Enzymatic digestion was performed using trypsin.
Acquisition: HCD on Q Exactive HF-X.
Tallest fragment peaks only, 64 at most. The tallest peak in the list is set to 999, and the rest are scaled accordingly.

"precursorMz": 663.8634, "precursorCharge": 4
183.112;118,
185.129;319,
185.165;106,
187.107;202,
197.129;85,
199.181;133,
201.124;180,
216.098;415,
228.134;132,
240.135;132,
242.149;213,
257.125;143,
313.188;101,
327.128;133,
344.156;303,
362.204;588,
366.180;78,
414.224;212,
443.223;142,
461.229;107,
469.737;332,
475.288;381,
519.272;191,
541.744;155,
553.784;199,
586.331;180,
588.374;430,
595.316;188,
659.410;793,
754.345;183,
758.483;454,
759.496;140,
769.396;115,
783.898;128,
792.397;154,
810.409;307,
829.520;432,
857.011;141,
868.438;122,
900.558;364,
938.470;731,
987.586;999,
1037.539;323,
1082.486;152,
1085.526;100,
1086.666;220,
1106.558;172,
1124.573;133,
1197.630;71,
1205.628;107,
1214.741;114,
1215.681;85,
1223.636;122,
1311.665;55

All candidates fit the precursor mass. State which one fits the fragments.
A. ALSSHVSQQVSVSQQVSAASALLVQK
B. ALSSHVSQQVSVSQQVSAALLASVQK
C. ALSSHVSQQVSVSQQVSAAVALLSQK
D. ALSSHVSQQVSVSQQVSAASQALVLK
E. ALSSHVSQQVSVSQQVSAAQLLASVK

C, which is ALSSHVSQQVSVSQQVSAAVALLSQK. Matching the b and y ions to the spectrum gives 15 for A, 15 for B, 19 for C, 15 for D and 15 for E.

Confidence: 99%
Matched peaks: 183.112 [internal LS-H2O] | 185.129 [b2] | 187.107 [internal VS] | 201.124 [internal LS] | 216.098 [internal SQ] | 228.134 [internal QV] | 242.149 [internal AAV] | 257.125 [internal QQ] | 313.188 [internal AAVA] | 344.156 [internal SQQ] | 362.204 [y3] | 443.223 [internal VSQQ] | 461.229 [b9-NH3^2] | 469.737 [b9^2] | 475.288 [y4] | 519.272 [b10^2] | 553.784 [b11-H2O^2] | 588.374 [y5] | 595.316 [b6] | 659.410 [y6] | 758.483 [y7] | 783.898 [b15^2] | 792.397 [b8-H2O] | 810.409 [b8] | 829.520 [y8] | 868.438 [b17-NH3^2] | 900.558 [y9] | 938.470 [b9] | 987.586 [y10] | 1037.539 [b10] | 1086.666 [y11] | 1106.558 [b11-H2O] | 1124.573 [b11] | 1205.628 [b12-H2O] | 1223.636 [b12]